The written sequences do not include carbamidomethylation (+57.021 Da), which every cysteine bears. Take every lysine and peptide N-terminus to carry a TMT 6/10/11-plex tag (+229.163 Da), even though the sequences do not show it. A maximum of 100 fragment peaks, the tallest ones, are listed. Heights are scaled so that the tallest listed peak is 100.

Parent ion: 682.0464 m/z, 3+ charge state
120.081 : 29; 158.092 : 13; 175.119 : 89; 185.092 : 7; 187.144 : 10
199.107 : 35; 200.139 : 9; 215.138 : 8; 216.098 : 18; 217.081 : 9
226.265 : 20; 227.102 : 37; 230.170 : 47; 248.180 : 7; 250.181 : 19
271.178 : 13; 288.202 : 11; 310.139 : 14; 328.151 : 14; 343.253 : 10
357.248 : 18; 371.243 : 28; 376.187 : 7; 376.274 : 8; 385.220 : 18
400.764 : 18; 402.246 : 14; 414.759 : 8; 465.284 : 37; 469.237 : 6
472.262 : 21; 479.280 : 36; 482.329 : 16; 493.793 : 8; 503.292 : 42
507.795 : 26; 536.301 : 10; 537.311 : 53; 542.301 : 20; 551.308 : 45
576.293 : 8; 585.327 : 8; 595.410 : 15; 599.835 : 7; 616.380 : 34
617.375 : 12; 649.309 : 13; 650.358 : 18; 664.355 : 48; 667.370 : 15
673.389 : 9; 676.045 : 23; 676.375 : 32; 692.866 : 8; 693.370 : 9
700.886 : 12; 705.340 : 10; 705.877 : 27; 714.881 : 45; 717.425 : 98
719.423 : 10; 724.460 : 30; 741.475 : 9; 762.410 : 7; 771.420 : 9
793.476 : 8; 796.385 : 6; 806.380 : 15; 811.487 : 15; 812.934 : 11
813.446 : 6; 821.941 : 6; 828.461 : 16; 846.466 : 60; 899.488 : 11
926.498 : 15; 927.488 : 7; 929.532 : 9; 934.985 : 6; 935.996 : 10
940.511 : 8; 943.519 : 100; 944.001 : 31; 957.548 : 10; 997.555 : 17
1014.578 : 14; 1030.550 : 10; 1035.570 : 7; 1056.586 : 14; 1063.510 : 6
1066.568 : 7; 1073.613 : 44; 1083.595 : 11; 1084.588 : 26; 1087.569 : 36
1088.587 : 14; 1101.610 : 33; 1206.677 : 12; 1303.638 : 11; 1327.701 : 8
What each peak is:
158.092: y1-NH3
175.119: y1
185.092: SP internal
187.144: TL-CO internal
199.107: PE-CO internal
215.138: TL internal
216.098: TN internal
217.081: ES internal
227.102: PE internal
230.170: whole tag
250.181: b2^2
271.178: y2-NH3
288.202: y2
310.139: PET-H2O internal
328.151: PET internal
343.253: b1
371.243: b4^2
385.220: y3-NH3
402.246: y3
414.759: b5^2
472.262: y8^2
479.280: b6^2
482.329: b2-NH3
503.292: y4
507.795: b7^2
542.301: b8-H2O^2
551.308: b8^2
595.410: b3-NH3
599.835: b9^2
616.380: y5
664.355: b10^2
676.045: precursor-H2O^3
676.375: precursor-NH3^3
705.877: b11-H2O^2
714.881: b11^2
717.425: y6
724.460: b4-NH3
741.475: b4
762.410: b12-H2O^2
771.420: b12^2
811.487: b5-NH3
812.934: b13-H2O^2
821.941: b13^2
828.461: y7-H2O
846.466: y7
926.498: y8-NH3
943.519: y8
957.548: b6
997.555: b7-NH3
1014.578: b7
1030.550: y9
1073.613: a8
1083.595: b8-H2O
1084.588: b8-NH3
1087.569: y10
1101.610: b8
1303.638: y12
1327.701: b10
Best match: LRLESEGSPETLTNLR
Conf.: confident, 99%
Modifications: only the fixed ones; Formula: C84[13C]4H151N24[15N]O30; Mass error: +0.5 ppm; Cleavages seen: 14 of 15; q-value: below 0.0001; Source protein: Very-long-chain (3R)-3-hydroxyacyl-CoA dehydratase 3 (HACD3, Q9P035); Taxon: Homo sapiens

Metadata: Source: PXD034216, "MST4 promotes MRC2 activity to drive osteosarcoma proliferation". Organism: Homo sapiens. Conditions of this sample: strain: SaOS-2; material: osteosarcoma cells; tmt mix: MST4 overexpression and empty vector control, three replicates each. enzyme=trypsin. The instrument was Orbitrap Fusion, and the fragmentation method was HCD.